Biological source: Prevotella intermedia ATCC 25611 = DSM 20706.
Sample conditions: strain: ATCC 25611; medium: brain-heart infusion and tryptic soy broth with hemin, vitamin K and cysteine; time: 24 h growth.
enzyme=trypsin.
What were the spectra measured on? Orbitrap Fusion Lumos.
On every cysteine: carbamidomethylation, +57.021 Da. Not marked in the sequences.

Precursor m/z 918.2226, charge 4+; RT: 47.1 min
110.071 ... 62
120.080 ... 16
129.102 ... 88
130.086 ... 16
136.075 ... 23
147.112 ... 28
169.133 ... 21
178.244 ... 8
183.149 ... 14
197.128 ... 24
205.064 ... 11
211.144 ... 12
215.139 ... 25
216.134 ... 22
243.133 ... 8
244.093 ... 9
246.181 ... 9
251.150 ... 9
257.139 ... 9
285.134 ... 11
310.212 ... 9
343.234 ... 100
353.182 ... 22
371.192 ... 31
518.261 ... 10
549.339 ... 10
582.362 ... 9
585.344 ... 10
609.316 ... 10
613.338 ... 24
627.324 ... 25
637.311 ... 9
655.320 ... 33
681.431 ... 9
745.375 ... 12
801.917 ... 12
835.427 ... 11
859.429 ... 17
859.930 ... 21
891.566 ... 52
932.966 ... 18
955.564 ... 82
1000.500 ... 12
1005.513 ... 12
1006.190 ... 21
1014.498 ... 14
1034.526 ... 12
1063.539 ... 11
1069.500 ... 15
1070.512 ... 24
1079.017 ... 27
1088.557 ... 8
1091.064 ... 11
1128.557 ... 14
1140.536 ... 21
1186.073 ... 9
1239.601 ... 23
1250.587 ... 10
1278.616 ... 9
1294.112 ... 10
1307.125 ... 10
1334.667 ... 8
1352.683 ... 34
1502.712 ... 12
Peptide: EIQFHPTTDAVLHIDFYEVN(+0.98)ESKPIVM(+15.99)GVPVK
Assignment confidence: likely, 70%
Other contenders: EIQFHPTTDAVLHIDFYEVNESKPIVM(+15.99)GVPVK via the M+1 peak [unlikely, 15%]
The 1 Da shift has two readings: isotope or deamidation.
Precursor neutral mass: 3668.861 Da
Annotated peaks (first sequence): 110.071 is immonium H | 120.080 is immonium F | 129.102 is y1-H2O | 130.086 is y1-NH3 | 136.075 is immonium Y | 147.112 is y1 | 169.133 is VP-CO internal | 183.149 is PI-CO internal | 197.128 is VP internal | 205.064 is M(+15.99)G internal | 211.144 is PI internal | 215.139 is a2 | 216.134 is SK internal | 243.133 is b2 | 246.181 is y2 | 251.150 is LH internal | 257.139 is FH-CO internal | 285.134 is FH internal | 310.212 is PIV internal | 343.234 is y3 | 353.182 is b3-H2O | 371.192 is b3 | 518.261 is b4 | 582.362 is y6-CH4SO | 613.338 is PIVM(+15.99)GV internal | 627.324 is a5 | 637.311 is b5-H2O | 655.320 is b5 | 681.431 is y7-CH4SO | 745.375 is b13++ | 801.917 is b14++ | 859.429 is b15++ | 859.930 is b15++ isotope | 891.566 is y9-CH4SO | 932.966 is b16++ | 955.564 is y9 | 1014.498 is b17++ | 1034.526 is y18++ | 1069.500 is b9 | 1070.512 is b18-NH3++ | 1079.017 is b18++ | 1091.064 is y19++ | 1128.557 is b19++ | 1140.536 is b10 | 1186.073 is b20++ | 1239.601 is b11 | 1250.587 is b21++ | 1294.112 is b22++ | 1334.667 is b12-H2O | 1352.683 is b12